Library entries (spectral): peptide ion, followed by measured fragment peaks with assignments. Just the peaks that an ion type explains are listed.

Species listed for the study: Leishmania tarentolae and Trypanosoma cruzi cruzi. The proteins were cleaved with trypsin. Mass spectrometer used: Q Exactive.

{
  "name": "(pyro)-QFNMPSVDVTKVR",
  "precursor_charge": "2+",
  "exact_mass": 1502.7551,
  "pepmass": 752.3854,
  "masses": [104.053, 175.119, 231.114, 259.107, 373.150, 500.793, 504.193, 602.396, 717.426, 903.519, 1000.579],
  "heights": [54, 113, 45, 118, 1000, 258, 91, 134, 161, 54, 931],
  "label": ["imm M", "y1", "a2", "b2", "b3", "y9^2", "b4", "y5", "y6", "y8", "y9"]
}
P(correct): 99%